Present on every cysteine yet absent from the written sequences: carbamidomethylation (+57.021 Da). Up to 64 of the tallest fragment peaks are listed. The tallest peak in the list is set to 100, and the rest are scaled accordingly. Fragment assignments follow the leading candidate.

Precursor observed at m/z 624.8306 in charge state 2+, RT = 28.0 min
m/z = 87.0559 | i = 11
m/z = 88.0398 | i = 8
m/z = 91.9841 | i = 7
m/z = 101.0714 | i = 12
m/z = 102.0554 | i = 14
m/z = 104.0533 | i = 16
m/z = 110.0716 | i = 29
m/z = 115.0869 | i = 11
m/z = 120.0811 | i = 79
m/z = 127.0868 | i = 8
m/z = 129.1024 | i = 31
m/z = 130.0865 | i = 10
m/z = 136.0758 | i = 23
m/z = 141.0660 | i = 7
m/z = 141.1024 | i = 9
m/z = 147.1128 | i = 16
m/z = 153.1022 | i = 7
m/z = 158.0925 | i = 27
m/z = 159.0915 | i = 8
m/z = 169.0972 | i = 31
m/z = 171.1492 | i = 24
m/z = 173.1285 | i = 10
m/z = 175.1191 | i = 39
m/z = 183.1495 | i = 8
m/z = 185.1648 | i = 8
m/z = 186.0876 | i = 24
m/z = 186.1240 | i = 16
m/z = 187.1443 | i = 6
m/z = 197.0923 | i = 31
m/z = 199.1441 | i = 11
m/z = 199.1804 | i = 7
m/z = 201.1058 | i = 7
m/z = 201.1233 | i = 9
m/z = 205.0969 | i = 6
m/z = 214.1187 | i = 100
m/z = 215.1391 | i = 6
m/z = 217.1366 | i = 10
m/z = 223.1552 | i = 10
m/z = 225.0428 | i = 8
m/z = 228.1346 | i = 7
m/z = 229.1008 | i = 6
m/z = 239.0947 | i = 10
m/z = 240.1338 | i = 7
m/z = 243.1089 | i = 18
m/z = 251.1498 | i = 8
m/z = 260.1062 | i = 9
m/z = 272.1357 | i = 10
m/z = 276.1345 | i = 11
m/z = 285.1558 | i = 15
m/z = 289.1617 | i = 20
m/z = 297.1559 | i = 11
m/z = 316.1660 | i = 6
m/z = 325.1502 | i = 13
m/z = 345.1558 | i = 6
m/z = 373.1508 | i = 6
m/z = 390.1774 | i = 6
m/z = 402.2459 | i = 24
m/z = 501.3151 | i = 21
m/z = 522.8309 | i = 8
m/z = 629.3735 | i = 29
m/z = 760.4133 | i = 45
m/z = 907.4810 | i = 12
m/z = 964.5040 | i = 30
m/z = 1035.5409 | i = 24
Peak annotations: 175.12 [y1], 289.16 [y2], 402.25 [y3], 501.32 [y4], 629.37 [y5], 760.41 [y6], 907.48 [y7], 964.50 [y8], 1035.54 [y9], 214.12 [b2], 285.16 [b3], 158.09 [y1-NH3], 272.14 [y2-NH3], 197.09 [b2-NH3], 325.15 [b4-NH3], 186.12 [a2], 186.09 [internal-NA], 205.10 [internal-GF], 228.13 [internal-QV], 243.11 [internal-NAG], 260.11 [internal-MQ], 276.13 [internal-AGF], 390.18 [internal-NAGF], 87.06 [imm N], 101.07 [imm Q], 104.05 [imm M], 120.08 [imm F]
Leading candidate: VNAGFMQVLNR (very strong)
Chemical formula: C54H89N17O15S | Precursor mass error: +1.7 ppm | Matched intensity: 62% | Order not fixed by the main ion series: V1-N2

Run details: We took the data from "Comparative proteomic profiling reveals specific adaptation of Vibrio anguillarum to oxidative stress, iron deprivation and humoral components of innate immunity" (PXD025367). This one is from Vibrio anguillarum. The protease used was trypsin. Tandem mass spectra were obtained on Q Exactive by means of HCD fragmentation.